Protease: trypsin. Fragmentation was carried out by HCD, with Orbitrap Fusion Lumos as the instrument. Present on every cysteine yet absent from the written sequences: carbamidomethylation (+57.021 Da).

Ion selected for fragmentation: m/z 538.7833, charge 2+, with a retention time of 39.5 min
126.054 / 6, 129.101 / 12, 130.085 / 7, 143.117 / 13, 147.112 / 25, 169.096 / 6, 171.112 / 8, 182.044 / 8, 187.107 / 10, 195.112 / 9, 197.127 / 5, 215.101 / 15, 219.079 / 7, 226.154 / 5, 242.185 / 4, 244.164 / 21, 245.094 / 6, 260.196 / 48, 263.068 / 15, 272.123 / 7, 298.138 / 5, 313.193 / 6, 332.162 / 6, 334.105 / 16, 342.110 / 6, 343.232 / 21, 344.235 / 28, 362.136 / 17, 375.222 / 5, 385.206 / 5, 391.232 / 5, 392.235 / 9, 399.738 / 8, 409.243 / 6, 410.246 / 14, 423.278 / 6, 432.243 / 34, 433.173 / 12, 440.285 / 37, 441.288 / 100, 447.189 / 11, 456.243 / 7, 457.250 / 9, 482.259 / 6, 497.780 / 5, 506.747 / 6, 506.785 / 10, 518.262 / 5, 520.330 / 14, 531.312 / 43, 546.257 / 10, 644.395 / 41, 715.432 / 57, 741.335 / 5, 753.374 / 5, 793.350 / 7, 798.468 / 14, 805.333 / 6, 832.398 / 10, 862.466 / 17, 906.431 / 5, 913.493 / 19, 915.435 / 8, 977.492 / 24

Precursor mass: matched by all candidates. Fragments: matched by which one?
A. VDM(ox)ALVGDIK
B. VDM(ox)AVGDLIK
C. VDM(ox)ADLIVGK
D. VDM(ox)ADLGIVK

The peptide is VDM(ox)ALVGDIK (A).

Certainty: confident, 99%
Fragment matches: 147.11 [y1+], 260.20 [y2+], 375.22 [y3+], 432.24 [y4+], 531.31 [y5+], 644.40 [y6+], 715.43 [y7+], 862.47 [y8+], 977.49 [y9+], 215.10 [b2+], 362.14 [b3+], 433.17 [b4+], 546.26 [b5+], 129.10 [y1-H2O+], 130.09 [y1-NH3+], 242.19 [y2-H2O+], 798.47 [y8-CH4SO+], 913.49 [y9-CH4SO+], 298.14 [b3-CH4SO+], 482.26 [b5-CH4SO+], 753.37 [b8-CH4SO+], 187.11 [a2+], 518.26 [a5+], 506.79 [prec-CH4SO++], 272.12 [int VGD], 332.16 [int M(ox)AL], 334.11 [int DM(ox)A], 385.21 [int LVGD], 447.19 [int DM(ox)AL]